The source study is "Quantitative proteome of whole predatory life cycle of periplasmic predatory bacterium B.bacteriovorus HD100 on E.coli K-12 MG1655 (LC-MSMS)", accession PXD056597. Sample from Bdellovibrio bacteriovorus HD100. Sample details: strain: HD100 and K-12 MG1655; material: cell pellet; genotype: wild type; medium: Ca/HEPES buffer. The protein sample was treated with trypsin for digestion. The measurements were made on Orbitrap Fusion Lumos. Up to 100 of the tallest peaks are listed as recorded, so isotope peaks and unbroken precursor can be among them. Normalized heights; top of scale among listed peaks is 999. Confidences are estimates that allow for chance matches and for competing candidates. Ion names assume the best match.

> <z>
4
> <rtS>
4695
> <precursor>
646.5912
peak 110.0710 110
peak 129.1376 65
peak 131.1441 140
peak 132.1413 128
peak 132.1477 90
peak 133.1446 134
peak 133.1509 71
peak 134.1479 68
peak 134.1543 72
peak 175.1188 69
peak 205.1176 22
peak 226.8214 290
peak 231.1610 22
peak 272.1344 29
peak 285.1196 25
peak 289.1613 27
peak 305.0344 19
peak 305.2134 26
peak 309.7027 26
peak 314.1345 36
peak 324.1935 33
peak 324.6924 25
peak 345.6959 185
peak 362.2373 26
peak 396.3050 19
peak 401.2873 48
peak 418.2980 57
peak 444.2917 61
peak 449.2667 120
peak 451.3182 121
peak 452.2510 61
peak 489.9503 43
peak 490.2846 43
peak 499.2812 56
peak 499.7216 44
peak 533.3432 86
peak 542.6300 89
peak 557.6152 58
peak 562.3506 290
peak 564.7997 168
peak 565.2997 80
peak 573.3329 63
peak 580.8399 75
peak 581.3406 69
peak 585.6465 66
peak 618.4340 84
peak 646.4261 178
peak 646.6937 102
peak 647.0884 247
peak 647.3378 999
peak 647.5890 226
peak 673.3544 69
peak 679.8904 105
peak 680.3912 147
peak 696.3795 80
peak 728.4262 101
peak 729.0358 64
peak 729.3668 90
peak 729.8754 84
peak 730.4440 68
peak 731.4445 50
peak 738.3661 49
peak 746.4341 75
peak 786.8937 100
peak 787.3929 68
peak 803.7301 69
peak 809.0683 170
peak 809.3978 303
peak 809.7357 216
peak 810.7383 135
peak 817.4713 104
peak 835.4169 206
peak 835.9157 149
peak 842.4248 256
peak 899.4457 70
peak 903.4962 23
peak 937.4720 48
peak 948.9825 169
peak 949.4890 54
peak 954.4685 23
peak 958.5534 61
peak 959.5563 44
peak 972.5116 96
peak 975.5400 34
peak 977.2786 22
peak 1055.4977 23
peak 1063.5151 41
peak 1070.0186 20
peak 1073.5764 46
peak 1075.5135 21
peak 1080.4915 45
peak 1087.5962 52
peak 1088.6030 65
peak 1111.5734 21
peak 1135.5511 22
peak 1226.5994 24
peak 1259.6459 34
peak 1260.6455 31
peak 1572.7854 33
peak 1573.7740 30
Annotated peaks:
m/z 110.0710: Imm-H
m/z 129.1376: reporter
m/z 131.1441: reporter
m/z 132.1413: reporter
m/z 132.1477: reporter
m/z 133.1446: reporter
m/z 133.1509: reporter
m/z 134.1479: reporter
m/z 134.1543: reporter
m/z 175.1188: y1
m/z 305.2134: tag ion
m/z 314.1345: internal-PTD
m/z 362.2373: b1
m/z 444.2917: y4
m/z 449.2667: b2
m/z 562.3506: b3
m/z 573.3329: y5
m/z 728.4262: b5-H2O
m/z 738.3661: y12++
m/z 746.4341: b5
m/z 786.8937: y13++
m/z 787.3929: y13++ isotope
m/z 817.4713: b6
m/z 835.4169: y14++
m/z 835.9157: y14++ isotope
m/z 954.4685: y17-NH3++
m/z 972.5116: y8
m/z 1073.5764: y9
m/z 1111.5734: y20++
m/z 1259.6459: y10
m/z 1260.6455: y10 isotope
m/z 1572.7854: y13
ID: (tmtpro)-GSLPSAPPPTDWTYHVEGVLR (high, 99%)
Chemical formula: C112[13C]7H180N28[15N]2O34; Calculated monoisotopic mass: 2582.3454 Da; Mass error: -3.7 ppm; Intensity explained: 29%; Cleavages seen: 14 of 20; Protein match: Metallo-beta-lactamase superfamily protein (Bd3353, Q6MI25); Organism: Bdellovibrio bacteriovorus; Observed mass: 2582.336 Da; Residues whose order the peaks leave open: P4-S5, T10-D11, Y14-V16, G18-L20
Likely co-fragmented peptide: (tmtpro)-GERPFVLGPTHEEVITDLIR [z=4] - y3 401.2873, y6 730.4440, y8 958.5534, y9 1087.5962